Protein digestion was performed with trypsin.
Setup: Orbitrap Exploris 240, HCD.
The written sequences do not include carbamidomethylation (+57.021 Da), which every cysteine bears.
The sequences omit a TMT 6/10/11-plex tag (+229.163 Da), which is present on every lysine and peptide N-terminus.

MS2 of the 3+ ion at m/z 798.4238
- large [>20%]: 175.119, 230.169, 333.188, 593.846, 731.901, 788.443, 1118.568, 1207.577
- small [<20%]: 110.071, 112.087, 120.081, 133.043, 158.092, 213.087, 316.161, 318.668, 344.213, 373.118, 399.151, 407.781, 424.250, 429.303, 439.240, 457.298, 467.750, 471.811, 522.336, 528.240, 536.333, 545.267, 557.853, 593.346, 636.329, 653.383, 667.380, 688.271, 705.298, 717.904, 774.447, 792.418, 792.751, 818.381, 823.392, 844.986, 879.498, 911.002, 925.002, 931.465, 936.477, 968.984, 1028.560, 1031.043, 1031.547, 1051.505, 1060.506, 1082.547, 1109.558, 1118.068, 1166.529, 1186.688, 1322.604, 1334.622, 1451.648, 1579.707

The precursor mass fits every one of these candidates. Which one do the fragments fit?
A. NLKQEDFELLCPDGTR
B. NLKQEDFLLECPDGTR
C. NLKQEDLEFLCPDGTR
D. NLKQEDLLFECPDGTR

Choose A, NLKQEDFELLCPDGTR. The b and y ions that match come to 25 for A, 21 for B, 21 for C and 19 for D.

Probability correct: 0.99
Explained peaks: 333.188 y3+, 593.846 b6++, 731.901 b8++, 788.443 b9++, 1207.577 y10+, 175.119 y1+, 230.169 cleaved tag, 545.267 y5+, 705.298 y6+, 818.381 y7+, 931.465 y8+, 844.986 b10++, 667.380 b7++, 536.333 b5++, 344.213 b1+, 528.240 y5-NH3+, 1031.547 b13++ isotope, 792.751 parent-NH3+++, 1060.506 y9+, 1322.604 y11+, 471.811 b4++, 407.781 b3++, 133.043 C(cam) immonium, 158.092 y1-NH3+, 457.298 b2+, 925.002 b11++, 1451.648 y12+, 1031.043 b13++, 373.118 internal CPD, 120.081 F immonium, 792.418 parent-H2O+++, 968.984 y14++, 688.271 y6-NH3+, 429.303 a2+, 112.087 R-NH3 immonium, 1579.707 y13+, 1186.688 b6+, 316.161 y3-NH3+, 213.087 internal PD
Looks chimeric with: GHPDLQGQPADDIFESIGDR [z=3] - 424.250 b2+, 636.329 b4+, 823.392 y7+, 936.477 y8+, 1051.505 y9+, 1166.529 y10+, 1334.622 y12+